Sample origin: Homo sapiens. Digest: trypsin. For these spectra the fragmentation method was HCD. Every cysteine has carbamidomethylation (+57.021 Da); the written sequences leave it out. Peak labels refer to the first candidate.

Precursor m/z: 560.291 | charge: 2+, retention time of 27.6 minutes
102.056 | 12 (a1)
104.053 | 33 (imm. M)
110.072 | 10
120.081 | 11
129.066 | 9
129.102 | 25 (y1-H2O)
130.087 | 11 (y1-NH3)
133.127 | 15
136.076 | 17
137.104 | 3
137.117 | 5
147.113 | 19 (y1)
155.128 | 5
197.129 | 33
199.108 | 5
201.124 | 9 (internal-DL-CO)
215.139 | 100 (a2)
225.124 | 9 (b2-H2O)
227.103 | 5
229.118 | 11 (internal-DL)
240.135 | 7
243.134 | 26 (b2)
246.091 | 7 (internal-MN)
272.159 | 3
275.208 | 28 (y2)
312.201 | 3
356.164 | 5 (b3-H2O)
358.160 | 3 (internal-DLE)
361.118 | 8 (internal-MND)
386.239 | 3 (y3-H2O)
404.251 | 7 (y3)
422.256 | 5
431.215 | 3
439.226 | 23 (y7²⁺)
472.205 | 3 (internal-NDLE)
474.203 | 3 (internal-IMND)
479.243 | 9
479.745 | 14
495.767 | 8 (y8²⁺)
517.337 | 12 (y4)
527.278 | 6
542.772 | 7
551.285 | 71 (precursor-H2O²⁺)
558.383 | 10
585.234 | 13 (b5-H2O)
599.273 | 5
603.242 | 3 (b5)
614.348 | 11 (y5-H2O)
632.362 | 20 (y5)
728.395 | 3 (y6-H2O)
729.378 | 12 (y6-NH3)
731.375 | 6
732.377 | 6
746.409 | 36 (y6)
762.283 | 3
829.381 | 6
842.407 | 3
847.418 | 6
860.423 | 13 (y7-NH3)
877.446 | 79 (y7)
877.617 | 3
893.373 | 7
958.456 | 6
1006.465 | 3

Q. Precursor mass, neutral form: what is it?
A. It is 1118.567 Da, since (m/z − 1.00728) × 2 gives that value.

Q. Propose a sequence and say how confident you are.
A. EIMNDLEKK (very strong, 99%)

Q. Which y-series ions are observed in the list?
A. y1, y2, y3, y4, y5, y6, y7 and y8.

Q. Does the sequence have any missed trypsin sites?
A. Number missed: 1, directly after K8.